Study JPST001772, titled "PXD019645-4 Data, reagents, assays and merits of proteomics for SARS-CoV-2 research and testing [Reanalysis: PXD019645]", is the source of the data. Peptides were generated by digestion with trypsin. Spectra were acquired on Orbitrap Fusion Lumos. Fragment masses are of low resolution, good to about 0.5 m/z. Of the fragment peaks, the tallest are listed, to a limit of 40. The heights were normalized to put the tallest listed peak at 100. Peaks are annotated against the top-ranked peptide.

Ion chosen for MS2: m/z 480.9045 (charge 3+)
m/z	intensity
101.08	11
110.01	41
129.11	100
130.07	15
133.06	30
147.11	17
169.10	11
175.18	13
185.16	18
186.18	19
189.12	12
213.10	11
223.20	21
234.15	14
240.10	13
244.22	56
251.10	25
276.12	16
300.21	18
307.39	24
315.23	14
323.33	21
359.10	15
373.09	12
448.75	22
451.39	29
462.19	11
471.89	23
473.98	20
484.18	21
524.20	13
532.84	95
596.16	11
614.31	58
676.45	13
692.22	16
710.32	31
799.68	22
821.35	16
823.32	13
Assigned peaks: 147.11 is y_1 +K | 244.22 is y_2 +P | 315.23 is y_3 +A | 614.31 is y_6 +PAM | 484.18 is y_10^2+ | 323.33 is y_10^3+ | 532.84 is y_11^2+ +P | 473.98 is b_4 | 129.11 is y_1-H2O | 359.10 is b_3-H2O | 133.06 is a_1 | 234.15 is a_2
Peptide: C(+57.02)TDPPAGKPAMAPK
Reliability: 99%
Modifications: carbamidomethylation on C1
Molecular formula: C61H101N17O19S2
Error: +1.1 ppm
Bonds covered: 6 of 13
Observed mass: 1439.692 Da